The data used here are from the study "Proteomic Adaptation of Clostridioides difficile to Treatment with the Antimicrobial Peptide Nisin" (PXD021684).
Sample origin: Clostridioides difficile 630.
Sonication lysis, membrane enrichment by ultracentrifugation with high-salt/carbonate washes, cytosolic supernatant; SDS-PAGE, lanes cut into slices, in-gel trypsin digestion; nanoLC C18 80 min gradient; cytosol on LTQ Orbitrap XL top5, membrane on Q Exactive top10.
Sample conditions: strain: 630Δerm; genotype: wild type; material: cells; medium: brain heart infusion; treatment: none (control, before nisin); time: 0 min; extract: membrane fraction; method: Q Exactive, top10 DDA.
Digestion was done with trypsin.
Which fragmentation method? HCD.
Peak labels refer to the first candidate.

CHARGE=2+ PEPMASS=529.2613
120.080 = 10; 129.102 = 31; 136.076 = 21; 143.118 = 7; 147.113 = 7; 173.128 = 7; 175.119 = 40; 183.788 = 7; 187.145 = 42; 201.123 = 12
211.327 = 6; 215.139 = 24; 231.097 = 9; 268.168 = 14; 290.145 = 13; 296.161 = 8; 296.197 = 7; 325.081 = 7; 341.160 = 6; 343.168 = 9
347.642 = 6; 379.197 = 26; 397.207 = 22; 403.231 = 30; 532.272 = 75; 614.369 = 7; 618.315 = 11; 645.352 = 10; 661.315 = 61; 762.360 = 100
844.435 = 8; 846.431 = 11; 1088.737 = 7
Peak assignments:
175.119,y1+ +R
290.145,y2+ +D
403.231,y3+ +L
532.272,y4+ +E
661.315,y5+ +E
762.360,y6+ +T
296.161,b3+ +[-17.0265]-QAI
397.207,b4+ +T
379.197,b4-H2O+
268.168,a3+
187.145,internal IT-CO
215.139,internal IT
231.097,internal TE
Sequences that fit: {"[-17.0265]-QAITEELDR": "confident"}
Mods: cyclisation to pyroglutamate on the N-terminus
Calculated mass: 1056.5088 Da
Mass error: -0.7 ppm
Explained intensity: 70%
Cleavages seen: 6 of 8
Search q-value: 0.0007
Protein's organism: Clostridioides difficile